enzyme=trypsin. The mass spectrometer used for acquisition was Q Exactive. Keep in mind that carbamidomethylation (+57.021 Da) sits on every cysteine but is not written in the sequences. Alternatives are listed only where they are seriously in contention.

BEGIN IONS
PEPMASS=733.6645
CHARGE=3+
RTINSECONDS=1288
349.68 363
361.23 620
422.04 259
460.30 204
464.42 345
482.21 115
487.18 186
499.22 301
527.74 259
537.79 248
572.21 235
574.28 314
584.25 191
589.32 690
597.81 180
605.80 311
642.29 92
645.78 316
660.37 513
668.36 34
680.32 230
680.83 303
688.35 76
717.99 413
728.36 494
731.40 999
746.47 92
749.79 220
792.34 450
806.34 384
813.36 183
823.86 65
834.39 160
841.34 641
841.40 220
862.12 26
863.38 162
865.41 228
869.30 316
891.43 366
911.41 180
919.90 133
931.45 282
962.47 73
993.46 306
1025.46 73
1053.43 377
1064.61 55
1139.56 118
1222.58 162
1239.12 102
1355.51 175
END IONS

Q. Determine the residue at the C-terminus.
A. Arginine, R.

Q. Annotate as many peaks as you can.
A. 589.32 -> y(5), 660.37 -> y(6), 731.40 -> y(7), 891.43 -> y(8), 962.47 -> y(9), 823.86 -> y(16)^2, 482.21 -> b(4), 841.34 -> b(8), 1053.43 -> b(10), 919.90 -> b(18)^2, 645.78 -> b(13)-18^2

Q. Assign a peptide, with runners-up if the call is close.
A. ALCHAGACPDPSACAAEVSVR (prob. 99%)

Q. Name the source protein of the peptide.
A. NF-X1-type domain-containing protein (CHLRE_03g163200v5, A0A2K3DWI9), residues 856 to 876.